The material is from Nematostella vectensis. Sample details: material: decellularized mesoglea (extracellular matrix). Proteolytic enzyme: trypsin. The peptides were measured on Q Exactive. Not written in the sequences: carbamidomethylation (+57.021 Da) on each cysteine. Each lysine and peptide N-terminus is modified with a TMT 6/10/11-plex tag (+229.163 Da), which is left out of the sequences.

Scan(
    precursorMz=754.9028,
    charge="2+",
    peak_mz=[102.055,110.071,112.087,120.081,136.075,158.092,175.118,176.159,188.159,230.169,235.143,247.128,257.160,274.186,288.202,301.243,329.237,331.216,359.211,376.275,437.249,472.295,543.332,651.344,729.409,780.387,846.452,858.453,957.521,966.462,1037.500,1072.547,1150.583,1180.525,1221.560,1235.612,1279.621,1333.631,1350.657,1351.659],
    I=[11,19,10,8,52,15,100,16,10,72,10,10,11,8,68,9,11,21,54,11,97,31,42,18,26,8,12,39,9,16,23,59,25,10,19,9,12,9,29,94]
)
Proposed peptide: ELAWEVDYVR
How sure: confident, 99%
Chemical formula: C67[13C]4H106N15[15N]O20
Calculated mass: 1507.7874 Da
Mass error: +2.4 ppm
Explained intensity: 68%
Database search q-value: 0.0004
Species: Nematostella vectensis
Labelled peaks: imm(E) at 102.055; imm(R-NH3) at 112.087; imm(Y) at 136.075; y1-NH3 at 158.092; y1 at 175.118; cleaved tag at 230.169; y2-NH3 at 257.160; y2 at 274.186; a1 at 331.216; b1 at 359.211; y3 at 437.249; b2 at 472.295; b3 at 543.332; y5 at 651.344; b4 at 729.409; y6 at 780.387; b5 at 858.453; b6 at 957.521; y7 at 966.462; y8 at 1037.500; b7 at 1072.547; y9 at 1150.583; b8 at 1235.612